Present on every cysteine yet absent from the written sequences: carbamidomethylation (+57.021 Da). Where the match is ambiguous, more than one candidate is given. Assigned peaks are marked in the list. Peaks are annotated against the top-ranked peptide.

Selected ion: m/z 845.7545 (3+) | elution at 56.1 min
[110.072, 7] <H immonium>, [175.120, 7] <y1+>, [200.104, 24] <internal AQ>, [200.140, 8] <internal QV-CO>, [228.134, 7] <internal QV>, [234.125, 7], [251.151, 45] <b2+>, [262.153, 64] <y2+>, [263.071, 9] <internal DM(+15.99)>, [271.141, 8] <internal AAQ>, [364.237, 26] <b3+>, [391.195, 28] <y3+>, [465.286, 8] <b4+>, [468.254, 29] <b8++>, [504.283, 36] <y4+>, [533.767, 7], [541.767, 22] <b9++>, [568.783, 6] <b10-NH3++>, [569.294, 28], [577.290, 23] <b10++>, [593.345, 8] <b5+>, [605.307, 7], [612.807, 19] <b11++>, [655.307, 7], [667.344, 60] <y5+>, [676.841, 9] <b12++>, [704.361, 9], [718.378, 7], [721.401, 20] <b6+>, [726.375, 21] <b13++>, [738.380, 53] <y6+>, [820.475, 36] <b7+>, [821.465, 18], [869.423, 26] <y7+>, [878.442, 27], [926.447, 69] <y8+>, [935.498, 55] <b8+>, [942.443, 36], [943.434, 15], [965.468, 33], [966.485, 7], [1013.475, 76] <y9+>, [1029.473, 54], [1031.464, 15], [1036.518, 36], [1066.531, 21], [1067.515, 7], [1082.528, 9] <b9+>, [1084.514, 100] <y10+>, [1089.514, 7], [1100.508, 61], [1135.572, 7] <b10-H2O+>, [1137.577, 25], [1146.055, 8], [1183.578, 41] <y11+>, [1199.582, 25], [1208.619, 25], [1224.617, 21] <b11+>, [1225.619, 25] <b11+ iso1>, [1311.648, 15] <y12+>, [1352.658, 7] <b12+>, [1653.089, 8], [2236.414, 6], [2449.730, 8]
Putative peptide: IHLTQQVDM(+15.99)AAQVASGMAYLESR
ID confidence: 0.99
Calculated mass: 2534.2257 Da
Cleavages seen: 21 of 22
Source protein: Tyrosine-protein kinase FRK (FRK, P42685)
Organism: Homo sapiens
Measured neutral mass: 2534.242 Da
Residues whose order the peaks leave open: I1-H2

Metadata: In terms of species, the sample is from Homo sapiens. Proteins were subjected to digestion with trypsin. Fragmented by HCD.